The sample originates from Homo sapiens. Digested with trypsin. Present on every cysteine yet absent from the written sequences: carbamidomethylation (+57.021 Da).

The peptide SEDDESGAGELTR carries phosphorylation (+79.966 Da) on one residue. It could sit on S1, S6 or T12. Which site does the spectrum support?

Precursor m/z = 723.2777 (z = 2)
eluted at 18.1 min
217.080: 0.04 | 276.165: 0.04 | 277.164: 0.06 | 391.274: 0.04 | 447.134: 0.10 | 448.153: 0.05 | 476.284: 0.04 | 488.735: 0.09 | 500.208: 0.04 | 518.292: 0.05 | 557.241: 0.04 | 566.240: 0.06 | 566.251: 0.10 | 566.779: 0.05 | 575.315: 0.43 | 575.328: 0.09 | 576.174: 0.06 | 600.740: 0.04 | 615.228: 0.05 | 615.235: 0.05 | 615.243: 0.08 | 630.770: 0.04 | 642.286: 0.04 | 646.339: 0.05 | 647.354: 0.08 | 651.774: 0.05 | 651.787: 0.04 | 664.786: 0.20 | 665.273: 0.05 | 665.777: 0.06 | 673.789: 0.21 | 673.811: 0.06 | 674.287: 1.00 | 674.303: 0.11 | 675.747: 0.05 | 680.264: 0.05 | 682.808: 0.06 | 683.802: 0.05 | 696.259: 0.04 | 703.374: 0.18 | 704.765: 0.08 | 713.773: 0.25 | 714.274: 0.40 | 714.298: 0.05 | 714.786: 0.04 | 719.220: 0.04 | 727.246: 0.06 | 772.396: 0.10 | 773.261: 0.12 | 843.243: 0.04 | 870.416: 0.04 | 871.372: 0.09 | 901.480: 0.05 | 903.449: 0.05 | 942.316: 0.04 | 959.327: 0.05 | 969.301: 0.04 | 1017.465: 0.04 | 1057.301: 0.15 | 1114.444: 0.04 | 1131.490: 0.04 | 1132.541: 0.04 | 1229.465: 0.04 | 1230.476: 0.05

A modification at S6 accounts for b4 at 447.134, b5 at 576.174 and y11^2 at 615.235, whereas one at S1 does not. Compatible with y5 at 575.315, y7 at 703.374 and b10 at 1057.301: S6. Not compatible: T12. Site assignment: S6 (SEDDES[+79.9663]GAGELTR).

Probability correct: 99%
Interpreted peaks:
y2 276.165
y4 518.292
y5 575.315
y6 646.339
y7 703.374
y9^2 500.208
y10 1114.444
y11 1229.465
y11^2 615.235
b2 217.080
b4 447.134
b5 576.174
b10 1057.301
y8-H3PO4 772.396
y11-H3PO4 1131.490
y11-H3PO4^2 566.251
y12-H3PO4^2 630.770
b8-H3PO4 773.261
b10-H3PO4 959.327
p-H3PO4^2 674.287
p-H2O^2 714.274
y11 isotope 1230.476